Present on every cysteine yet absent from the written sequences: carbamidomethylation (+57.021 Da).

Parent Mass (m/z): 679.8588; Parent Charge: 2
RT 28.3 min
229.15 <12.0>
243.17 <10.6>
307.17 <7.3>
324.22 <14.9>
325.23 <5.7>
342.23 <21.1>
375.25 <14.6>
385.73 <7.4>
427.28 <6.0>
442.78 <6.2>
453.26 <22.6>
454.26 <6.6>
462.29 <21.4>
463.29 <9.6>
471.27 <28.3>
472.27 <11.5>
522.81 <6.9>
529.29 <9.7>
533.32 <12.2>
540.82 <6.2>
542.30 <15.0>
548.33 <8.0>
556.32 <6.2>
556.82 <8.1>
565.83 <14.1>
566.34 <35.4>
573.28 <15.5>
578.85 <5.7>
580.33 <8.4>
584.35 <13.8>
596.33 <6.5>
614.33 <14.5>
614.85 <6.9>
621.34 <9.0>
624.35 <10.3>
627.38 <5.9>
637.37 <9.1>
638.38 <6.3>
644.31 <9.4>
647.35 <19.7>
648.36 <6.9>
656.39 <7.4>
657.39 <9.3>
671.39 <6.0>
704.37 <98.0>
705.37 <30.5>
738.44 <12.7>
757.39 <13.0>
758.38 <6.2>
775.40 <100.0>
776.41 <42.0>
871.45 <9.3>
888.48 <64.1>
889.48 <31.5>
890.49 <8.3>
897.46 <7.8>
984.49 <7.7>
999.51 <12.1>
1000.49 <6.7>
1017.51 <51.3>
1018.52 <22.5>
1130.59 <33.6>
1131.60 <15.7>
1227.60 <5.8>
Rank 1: EVLELAGNASKDL 99%
Elemental formula: C58H99N15O22
Calculated mass: 1357.7089 Da
Precursor error: -4.3 ppm
Explained intensity: 74%
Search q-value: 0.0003
Measured neutral mass: 1357.703 Da
Peptide ends: one end was not made by the enzyme
Residues the ladder does not order: E1-V2, K11-D12
Assignments: b2 229.15, b3-18 324.22, b3 342.23, y3 375.25, b4-18 453.26, y4 462.29, b4 471.27, b4 M+1 472.27, y5 533.32, a5 556.32, b11(2+) or y11-18(2+) 556.82, y11(2+) 565.83, b5 584.35, b12(2+) 614.33, a6 627.38, b6-18 637.37, y6 647.35, y6 M+1 648.36, y7 704.37, y7 M+1 705.37, y8-18 757.39, y8 775.40, y8 M+1 776.41, y9-17 871.45, y9 888.48, y9 M+1 889.48, b9 897.46, b10 984.49, y10-18 999.51, y10 1017.51, y10 M+1 1018.52, y11 1130.59, y11 M+1 1131.60, b12 1227.60

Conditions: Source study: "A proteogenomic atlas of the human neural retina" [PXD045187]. Organism(s): Homo sapiens. Sample details: material: neural retina; clinical group: healthy (no visual impairment). Protease for the digest: chymotrypsin. The mass spectrometer used for acquisition was timsTOF Pro 2. Fragment tolerance: 0.5 m/z.